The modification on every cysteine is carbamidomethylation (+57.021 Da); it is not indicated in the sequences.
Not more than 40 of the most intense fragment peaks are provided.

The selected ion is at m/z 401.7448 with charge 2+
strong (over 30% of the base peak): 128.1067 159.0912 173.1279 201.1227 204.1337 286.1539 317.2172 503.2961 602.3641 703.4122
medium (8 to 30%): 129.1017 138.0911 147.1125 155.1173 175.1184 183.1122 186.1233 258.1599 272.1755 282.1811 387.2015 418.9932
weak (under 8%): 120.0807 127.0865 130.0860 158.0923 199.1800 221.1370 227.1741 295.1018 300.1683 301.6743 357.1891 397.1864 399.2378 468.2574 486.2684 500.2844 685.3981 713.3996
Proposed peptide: VTVWLGK, very high, 99%
Chemical formula: C39H63N9O9; Calculated mass: 801.4749 Da; Mass error: +0.2 ppm; Intensity explained: 82%; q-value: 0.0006; Observed mass: 801.475 Da; Residues whose order the peaks leave open: none
Interpreted peaks: 173.1279 is a2 | 317.2172 is y3 | 204.1337 is y2 | 503.2961 is y4 | 201.1227 is b2 | 602.3641 is y5 | 703.4122 is y6 | 286.1539 is internal VW | 159.0912 is Imm-W | 387.2015 is internal TVW | 183.1122 is b2-H2O | 129.1017 is y1-H2O | 147.1125 is y1 | 272.1755 is internal WL-CO | 186.1233 is y2-H2O | 282.1811 is b3-H2O | 258.1599 is internal VW-CO | 300.1683 is internal WL | 399.2378 is internal VWL | 130.0860 is y1-NH3 | 500.2844 is internal TVWL | 357.1891 is internal WLG | 486.2684 is b4 | 685.3981 is y6-H2O | 468.2574 is b4-H2O

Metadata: Species of origin: Mus musculus. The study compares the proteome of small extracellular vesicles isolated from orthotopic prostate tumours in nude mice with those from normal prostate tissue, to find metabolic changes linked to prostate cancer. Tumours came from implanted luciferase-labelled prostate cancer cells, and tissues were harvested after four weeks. Sample details: material: prostate tissue small extracellular vesicles; extract: ultracentrifugation with iodixanol density cushion. Digestion was done with trypsin. Fragmentation: HCD; instrument: Q Exactive HF.